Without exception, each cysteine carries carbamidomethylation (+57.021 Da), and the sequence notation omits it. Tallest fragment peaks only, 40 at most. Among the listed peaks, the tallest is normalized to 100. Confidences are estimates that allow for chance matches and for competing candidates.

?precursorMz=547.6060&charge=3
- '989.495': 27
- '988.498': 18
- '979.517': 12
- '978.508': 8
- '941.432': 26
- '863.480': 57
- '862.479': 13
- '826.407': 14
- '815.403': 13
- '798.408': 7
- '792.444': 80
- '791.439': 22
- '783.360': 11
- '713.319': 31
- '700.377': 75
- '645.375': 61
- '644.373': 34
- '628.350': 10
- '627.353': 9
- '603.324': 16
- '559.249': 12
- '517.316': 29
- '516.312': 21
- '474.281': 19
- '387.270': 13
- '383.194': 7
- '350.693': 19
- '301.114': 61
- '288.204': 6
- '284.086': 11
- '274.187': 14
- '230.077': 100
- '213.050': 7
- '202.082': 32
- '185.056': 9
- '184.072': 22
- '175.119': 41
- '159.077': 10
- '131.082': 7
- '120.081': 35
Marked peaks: 175.12 is y1, 288.20 is y2, 474.28 is y3, 603.32 is y4, 700.38 is y5, 350.69 is y5++, 815.40 is y6, 159.08 is b2, 559.25 is b5, 713.32 is b7, 826.41 is b8, 941.43 is b9, 131.08 is a2, 798.41 is a8, 383.19 is int DPGL
Leading candidate: GTERDPGLDPEWIR
Confidence in the match: 0.99
Runners-up: none found
Modifications: none | Theoretical neutral mass: 1639.7954 Da | Precursor error: +0.4 ppm | Matched intensity: 30% | Backbone bonds with an ion: 9 of 13 | Residues the ladder does not order: G1-T2, E3-D5, P6-G7
Apparently also in the isolation window: NDAFQELVR (2+), giving 230.08 is b2, 274.19 is y2, 301.11 is b3, 387.27 is y3, 516.31 is y4, 644.37 is y5, 791.44 is y6, 862.48 is y7

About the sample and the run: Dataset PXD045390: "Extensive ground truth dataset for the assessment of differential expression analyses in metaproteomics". The digest was prepared with trypsin. Which instrument and fragmentation? Orbitrap Exploris 480 and HCD.